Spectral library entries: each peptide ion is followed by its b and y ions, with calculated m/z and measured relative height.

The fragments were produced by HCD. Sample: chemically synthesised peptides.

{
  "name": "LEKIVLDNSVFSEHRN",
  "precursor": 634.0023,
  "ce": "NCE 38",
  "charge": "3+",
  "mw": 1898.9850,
  "m_z": [133.061, 213.614, 243.134, 289.162, 321.651, 371.229, 395.186, 426.221, 484.313, 506.787, 545.257, 555.263, 583.381, 602.771, 642.295, 659.313, 696.465, 708.847, 789.364, 811.492, 888.432, 925.535, 975.464, 1012.567, 1089.507, 1204.534, 1317.618, 1416.687],
  "I": [92, 35, 104, 106, 68, 138, 95, 369, 233, 19, 40, 136, 90, 36, 516, 87, 42, 50, 1000, 51, 203, 33, 127, 40, 90, 127, 83, 26],
  "ann": ["y1", "y3++", "b2", "y2", "y5++", "b3", "y6++", "y3", "b4", "b9++", "y9++", "y4", "b5", "y10++", "y5", "y11++", "b6", "y12++", "y6", "b7", "y7", "b8", "y8", "b9", "y9", "y10", "y11", "y12"]
}

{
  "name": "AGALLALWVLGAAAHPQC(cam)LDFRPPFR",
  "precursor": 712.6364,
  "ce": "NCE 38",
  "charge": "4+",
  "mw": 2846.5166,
  "m_z": [129.066, 175.119, 200.103, 313.187, 410.235, 426.271, 497.308, 516.293, 571.288, 613.974, 651.669, 684.691, 716.861, 785.391, 819.462, 820.909, 856.428, 891.946, 920.457, 976.999, 1026.533, 1119.573, 1432.715],
  "I": [210, 399, 882, 666, 966, 198, 236, 434, 81, 202, 154, 93, 1000, 390, 455, 233, 293, 200, 926, 957, 370, 89, 114],
  "ann": ["b2", "y1", "b3", "b4", "y6++", "b5", "b6", "y4", "y14+++", "y16+++", "y17+++", "y18+++", "y11++", "y12++", "y6", "y13++", "y14++", "y15++", "y16++", "y17++", "y18++", "y19++", "y11"]
}

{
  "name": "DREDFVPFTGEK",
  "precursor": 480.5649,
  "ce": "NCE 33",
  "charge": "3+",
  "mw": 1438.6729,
  "m_z": [147.113, 258.606, 272.135, 276.155, 332.140, 333.177, 339.676, 401.178, 434.225, 516.205, 520.258, 581.293, 663.273, 678.346, 762.342, 777.414],
  "I": [96, 7, 15, 23, 7, 104, 313, 36, 271, 805, 5, 204, 1000, 812, 150, 7],
  "ann": ["y1", "b4++", "b2", "y2", "b5++", "y3", "y6++", "b3", "y4", "b4", "y9++", "y5", "b5", "y6", "b6", "y7"]
}

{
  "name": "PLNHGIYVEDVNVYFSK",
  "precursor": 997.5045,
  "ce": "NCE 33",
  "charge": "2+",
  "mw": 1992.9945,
  "m_z": [147.113, 211.144, 234.145, 325.187, 381.213, 462.246, 512.267, 519.267, 544.277, 569.780, 619.314, 632.352, 643.345, 676.336, 725.870, 757.388, 795.415, 835.415, 856.456, 892.436, 894.483, 971.483, 1023.526, 1100.526, 1138.553, 1199.594, 1237.621, 1351.664, 1362.658, 1450.733, 1475.742, 1532.763, 1613.796],
  "I": [239, 246, 760, 490, 897, 286, 28, 550, 1000, 776, 311, 674, 214, 823, 396, 311, 410, 354, 247, 136, 322, 216, 206, 276, 375, 232, 279, 416, 451, 214, 104, 289, 89],
  "ann": ["y1", "b2", "y2", "b3", "y3", "b4", "b9++", "b5", "y4", "b10++", "b11++", "b6", "y5", "b12++", "b13++", "y6", "b7", "y14++", "y7", "y15++", "b8", "y8", "b9", "y9", "b10", "y10", "b11", "b12", "y11", "b13", "y12", "y13", "b14"]
}

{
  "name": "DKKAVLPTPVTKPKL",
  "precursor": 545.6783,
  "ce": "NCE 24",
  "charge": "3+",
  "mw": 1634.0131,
  "m_z": [132.102, 244.129, 328.211, 357.250, 372.224, 376.737, 391.760, 427.261, 475.787, 490.811, 525.321, 542.330, 547.353, 586.392, 632.405, 655.414, 685.461, 696.453, 782.513, 853.514, 883.561, 980.614],
  "I": [80, 51, 37, 46, 27, 107, 1000, 587, 36, 216, 82, 57, 60, 123, 57, 203, 52, 103, 621, 249, 37, 49],
  "ann": ["y1", "b2", "b6++", "y3", "b3", "b7++", "y7++", "b8++", "b9++", "y9++", "b10++", "b5", "y10++", "y5", "y12++", "b6", "y6", "y13++", "y7", "b8", "y8", "y9"]
}

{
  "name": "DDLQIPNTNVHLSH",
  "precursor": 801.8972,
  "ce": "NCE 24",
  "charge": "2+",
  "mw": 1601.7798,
  "m_z": [156.077, 231.061, 243.109, 344.145, 356.193, 472.204, 493.252, 509.757, 566.299, 585.288, 592.320, 630.328, 682.341, 686.870, 706.363, 744.384, 807.411, 921.454, 1018.506, 1110.543, 1131.591, 1259.649, 1447.718],
  "I": [46, 19, 22, 178, 13, 496, 47, 56, 53, 238, 10, 21, 6, 36, 11, 10, 17, 18, 1000, 5, 104, 7, 8],
  "ann": ["y1", "b2", "y2", "b3", "y3", "b4", "y4", "y9++", "y10++", "b5", "y5", "y11++", "b6", "y12++", "y6", "y13++", "y7", "y8", "y9", "b10", "y10", "y11", "b13"]
}

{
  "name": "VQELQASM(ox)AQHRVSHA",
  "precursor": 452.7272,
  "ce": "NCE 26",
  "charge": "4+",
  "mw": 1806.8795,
  "m_z": [227.114, 228.134, 285.161, 314.146, 351.507, 353.691, 357.177, 380.517, 404.196, 413.214, 417.720, 446.883, 453.239, 470.261, 484.577, 526.756, 527.591, 527.932, 569.315, 570.272, 570.278, 598.320, 605.791, 620.293, 669.357, 669.820, 706.374, 726.362, 790.884, 791.394, 834.433, 905.470],
  "I": [49, 348, 17, 36, 19, 55, 263, 138, 93, 17, 60, 72, 606, 253, 86, 457, 41, 16, 42, 902, 902, 105, 1000, 36, 54, 242, 79, 106, 13, 26, 25, 26],
  "ann": ["y2", "b2", "y5++", "y3", "y9+++", "y6++", "b3", "y10+++", "y11+++", "y4", "y7++", "y12+++", "y8++", "b4", "y13+++", "y9++", "y14+++", "b14+++", "y5", "y10++", "y15+++", "b5", "y11++", "b11++", "b6", "y12++", "y6", "y13++", "y14++", "b14++", "y7", "y8"]
}

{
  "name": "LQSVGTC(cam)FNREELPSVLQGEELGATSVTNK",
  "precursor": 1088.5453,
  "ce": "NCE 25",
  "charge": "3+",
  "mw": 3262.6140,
  "m_z": [147.113, 242.150, 261.156, 329.182, 362.203, 461.272, 548.304, 649.352, 720.389, 723.875, 767.870, 777.410, 859.912, 865.452, 890.494, 909.446, 921.994, 965.988, 1007.461, 1019.537, 1148.579, 1186.109, 1187.571, 1205.601, 1292.605, 1333.659, 1418.693, 1421.648, 1446.743, 1511.743, 1534.732, 1729.897, 1817.885, 1930.969],
  "I": [37, 571, 218, 150, 365, 128, 193, 257, 130, 124, 82, 847, 132, 453, 469, 205, 74, 125, 92, 387, 234, 71, 161, 1000, 89, 522, 414, 355, 400, 285, 713, 177, 122, 103],
  "ann": ["y1", "b2", "y2", "b3", "y3", "y4", "y5", "y6", "y7", "y14++", "b13++", "y8", "b15++", "y17++", "y9", "b16++", "y18++", "b17++", "b9", "y10", "y11", "y22++", "b21++", "y12", "b11", "y13", "y26++", "b12", "y14", "y28++", "b13", "y17", "b16", "b17"]
}

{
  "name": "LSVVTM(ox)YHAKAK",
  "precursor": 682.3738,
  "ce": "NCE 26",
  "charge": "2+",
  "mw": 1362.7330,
  "m_z": [147.113, 201.123, 218.150, 300.192, 399.260, 532.781, 582.316, 625.832, 717.404, 864.440, 965.487, 1064.556, 1146.598],
  "I": [551, 246, 292, 298, 314, 430, 844, 816, 233, 231, 1000, 498, 345],
  "ann": ["y1", "b2", "y2", "b3", "b4", "y9++", "y10++", "y11++", "y6", "y7", "y8", "y9", "b10"]
}

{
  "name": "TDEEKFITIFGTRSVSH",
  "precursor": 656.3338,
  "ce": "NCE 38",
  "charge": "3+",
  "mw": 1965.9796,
  "m_z": [156.077, 217.082, 243.109, 342.177, 346.124, 372.193, 429.209, 445.728, 475.167, 482.735, 502.270, 552.793, 585.310, 603.262, 609.336, 682.870, 686.358, 743.379, 746.917, 750.330, 769.896, 811.438, 813.412, 863.415, 890.448, 964.462, 1003.532, 1104.580, 1217.664, 1364.732],
  "I": [1000, 712, 265, 21, 292, 30, 36, 135, 106, 6, 62, 97, 16, 38, 57, 42, 51, 392, 22, 132, 8, 12, 15, 54, 561, 27, 150, 273, 80, 40],
  "ann": ["y1", "b2", "y2", "y3", "b3", "y7++", "y4", "y8++", "b4", "b8++", "y9++", "y10++", "y5", "b5", "y11++", "y12++", "y6", "y7", "y13++", "b6", "b13++", "y14++", "b14++", "b7", "y8", "b8", "y9", "y10", "y11", "y12"]
}

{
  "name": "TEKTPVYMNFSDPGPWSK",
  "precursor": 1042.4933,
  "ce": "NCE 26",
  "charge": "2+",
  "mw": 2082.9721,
  "m_z": [234.145, 359.193, 460.240, 517.277, 656.361, 671.351, 819.425, 863.401, 873.410, 927.448, 950.465, 1020.479, 1064.508, 1134.521, 1413.635, 1428.625, 1624.746],
  "I": [29, 147, 352, 34, 58, 1000, 42, 35, 45, 178, 40, 54, 37, 47, 341, 42, 211],
  "ann": ["y2", "b3", "b4", "y4", "b6", "y6", "b7", "y15++", "y8", "y16++", "b8", "y9", "b9", "y10", "b12", "y12", "y14"]
}

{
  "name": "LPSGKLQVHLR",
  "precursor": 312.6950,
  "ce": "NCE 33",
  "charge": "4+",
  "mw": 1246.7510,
  "m_z": [175.119, 213.135, 242.150, 288.203, 317.535, 383.240, 425.262, 447.288, 475.798, 519.314, 524.330, 652.389, 765.473, 893.568],
  "I": [755, 178, 105, 487, 40, 114, 718, 69, 87, 111, 809, 1000, 979, 60],
  "ann": ["y1", "y3++", "b5++", "y2", "y8+++", "y6++", "y3", "y7++", "y8++", "y9++", "y4", "y5", "y6", "y7"]
}

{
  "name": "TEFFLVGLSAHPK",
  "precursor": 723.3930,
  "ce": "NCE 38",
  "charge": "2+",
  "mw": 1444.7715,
  "m_z": [147.113, 231.098, 244.166, 378.166, 381.224, 539.294, 709.399, 808.468, 921.552, 1068.620],
  "I": [750, 1000, 440, 423, 139, 123, 371, 223, 141, 121],
  "ann": ["y1", "b2", "y2", "b3", "y3", "y5", "y7", "y8", "y9", "y10"]
}

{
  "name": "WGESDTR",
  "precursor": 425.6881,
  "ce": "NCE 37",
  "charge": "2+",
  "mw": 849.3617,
  "m_z": [175.119, 244.108, 276.167, 391.194, 478.226, 607.268, 664.290],
  "I": [524, 17, 1000, 105, 413, 235, 972],
  "ann": ["y1", "b2", "y2", "y3", "y4", "y5", "y6"]
}